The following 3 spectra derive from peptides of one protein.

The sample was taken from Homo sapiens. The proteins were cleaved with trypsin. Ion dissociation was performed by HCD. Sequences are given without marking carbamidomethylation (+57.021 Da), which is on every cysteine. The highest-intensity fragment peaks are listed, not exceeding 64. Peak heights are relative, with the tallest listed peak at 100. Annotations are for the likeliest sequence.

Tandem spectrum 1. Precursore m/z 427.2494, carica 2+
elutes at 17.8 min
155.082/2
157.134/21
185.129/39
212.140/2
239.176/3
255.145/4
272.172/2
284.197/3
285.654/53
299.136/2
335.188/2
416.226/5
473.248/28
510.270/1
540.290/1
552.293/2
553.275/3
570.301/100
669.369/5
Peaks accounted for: 272.172 is y2, 416.226 is y4, 473.248 is y5, 570.301 is y6, 285.654 is y6(2+), 669.369 is y7, 335.188 is y7(2+), 185.129 is b2, 284.197 is b3, 255.145 is y2-NH3, 552.293 is y6-H2O, 553.275 is y6-NH3, 157.134 is a2, 155.082 is int PG, 299.136 is int PGGS
Candidate peptides:
1. ALVPGGSPR, 99%

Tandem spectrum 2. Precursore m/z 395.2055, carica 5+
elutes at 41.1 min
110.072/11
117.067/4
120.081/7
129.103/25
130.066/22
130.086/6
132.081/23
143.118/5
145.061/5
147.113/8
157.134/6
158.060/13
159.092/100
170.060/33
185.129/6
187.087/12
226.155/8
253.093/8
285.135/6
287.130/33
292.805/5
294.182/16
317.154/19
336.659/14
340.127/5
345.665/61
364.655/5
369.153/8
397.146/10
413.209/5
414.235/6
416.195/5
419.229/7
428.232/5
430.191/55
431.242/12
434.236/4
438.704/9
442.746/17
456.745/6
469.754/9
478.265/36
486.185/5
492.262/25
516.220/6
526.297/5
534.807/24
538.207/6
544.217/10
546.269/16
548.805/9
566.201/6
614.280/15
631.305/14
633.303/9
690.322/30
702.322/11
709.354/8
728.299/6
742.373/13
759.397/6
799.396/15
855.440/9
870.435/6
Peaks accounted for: 147.113 is y1, 294.182 is y2, 431.242 is y3, 546.269 is y4, 633.303 is y5, 317.154 is y5(2+), 690.322 is y6, 345.665 is y6(2+), 438.704 is y7(2+), 292.805 is y7(3+), 226.155 is b2, 614.280 is b6, 742.373 is b7, 428.232 is b8(2+), 492.262 is b10(2+), 548.805 is b11(2+), 129.103 is y1-H2O, 130.086 is y1-NH3, 336.659 is y6-H2O(2+), 430.191 is y7-NH3(2+), 419.229 is b8-H2O(2+), 117.067 is int GS-CO, 145.061 is int GS, 157.134 is int LA-CO, 185.129 is int LA, 253.093 is int DH, 285.135 is int HF, 340.127 is int SDH, 397.146 is int GSDH, 486.185 is int PGSED, 110.072 is immonium H, 120.081 is immonium F, 159.092 is immonium W
Candidate peptides:
1. KPGSEDKLAGLWGSDHFK, 99%

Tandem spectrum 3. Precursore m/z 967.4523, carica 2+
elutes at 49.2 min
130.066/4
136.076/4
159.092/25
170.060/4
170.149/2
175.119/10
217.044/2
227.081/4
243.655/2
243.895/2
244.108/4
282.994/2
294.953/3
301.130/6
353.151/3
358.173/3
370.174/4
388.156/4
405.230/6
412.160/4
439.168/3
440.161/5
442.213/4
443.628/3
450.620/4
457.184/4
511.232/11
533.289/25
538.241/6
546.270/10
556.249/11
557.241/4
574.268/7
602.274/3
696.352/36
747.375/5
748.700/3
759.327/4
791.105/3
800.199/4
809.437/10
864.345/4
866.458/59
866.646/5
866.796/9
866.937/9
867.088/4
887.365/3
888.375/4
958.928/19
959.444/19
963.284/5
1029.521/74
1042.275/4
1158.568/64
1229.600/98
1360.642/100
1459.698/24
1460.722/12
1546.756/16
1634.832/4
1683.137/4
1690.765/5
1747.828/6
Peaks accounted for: 175.119 is y1, 405.230 is y3, 533.289 is y5, 696.352 is y6, 809.437 is y7, 866.458 is y8, 1029.521 is y9, 1158.568 is y10, 1229.600 is y11, 1360.642 is y12, 1459.698 is y13, 1546.756 is y14, 1747.828 is y17, 244.108 is b2, 301.130 is b3, 388.156 is b4, 574.268 is b6, 457.184 is b5-H2O, 556.249 is b6-H2O, 887.365 is b9-H2O, 546.270 is a6, 958.928 is p-NH3(2+), 136.076 is immonium Y, 159.092 is immonium W, 888.375 is b9-H2O+i
Candidate peptides:
1. WGGSSVMAEYGLYGAMVR, 99%

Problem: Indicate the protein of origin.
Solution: Visual system homeobox 1 (VSX1, Q9NZR4).

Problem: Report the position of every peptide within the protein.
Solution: ALVPGGSPR (16-24), WGGSSVMAEYGLYGAMVR (226-243), KPGSEDKLAGLWGSDHFK (281-298).

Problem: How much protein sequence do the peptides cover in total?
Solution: Of 365 residues, they cover 45 (12%).